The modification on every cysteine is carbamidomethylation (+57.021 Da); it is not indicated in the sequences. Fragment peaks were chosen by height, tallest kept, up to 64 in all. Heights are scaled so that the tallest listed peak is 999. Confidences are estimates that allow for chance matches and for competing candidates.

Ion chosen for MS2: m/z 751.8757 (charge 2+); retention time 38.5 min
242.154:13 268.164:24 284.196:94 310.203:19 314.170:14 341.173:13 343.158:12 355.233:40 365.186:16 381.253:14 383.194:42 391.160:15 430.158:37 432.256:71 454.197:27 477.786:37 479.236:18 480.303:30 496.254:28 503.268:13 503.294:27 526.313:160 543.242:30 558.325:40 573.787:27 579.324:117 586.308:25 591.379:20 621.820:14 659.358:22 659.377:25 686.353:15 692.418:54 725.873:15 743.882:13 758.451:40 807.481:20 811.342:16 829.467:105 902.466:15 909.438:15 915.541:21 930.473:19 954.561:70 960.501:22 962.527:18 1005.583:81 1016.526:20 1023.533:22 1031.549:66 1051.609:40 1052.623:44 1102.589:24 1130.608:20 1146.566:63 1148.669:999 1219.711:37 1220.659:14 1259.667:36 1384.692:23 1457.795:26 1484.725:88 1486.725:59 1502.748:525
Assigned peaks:
ion	m/z
y4	432.256
y5	579.324
y6	692.418
y7	829.467
y8	960.501
y9	1031.549
y10	1146.566
y10 2+	573.787
y11	1259.667
b5	543.242
b7	811.342
y11-NH3 2+	621.820
b4-H2O	454.197
precursor	1502.748
Potential peptides:
  ENIDAMHLFGVTR (confidence 99%)
Modified residues: none; Elemental formula: C65H103N19O20S; Monoisotopic mass: 1501.7347 Da; Bonds covered: 8 of 12; Source protein: Methyltransferase (CCNA_00227, A0A0H3C429); Species: Caulobacter vibrioides
Probable second peptide in the scan: GLLAPPPVVTPQVSK [z=2] - b3 284.196, b4 355.233, y5 558.325, y6 659.377, y9 954.561, y10 1051.609, y11 1148.669, y12 1219.711

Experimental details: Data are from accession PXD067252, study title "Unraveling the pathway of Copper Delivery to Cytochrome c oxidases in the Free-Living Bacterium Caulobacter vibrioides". The sample is from Caulobacter vibrioides NA1000. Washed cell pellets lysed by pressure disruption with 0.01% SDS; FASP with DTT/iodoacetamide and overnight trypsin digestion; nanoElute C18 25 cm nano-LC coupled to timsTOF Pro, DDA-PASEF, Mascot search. Experimental condition: strain: NA1000; material: whole cells. Proteolysis: trypsin. Spectrometer: timsTOF Pro.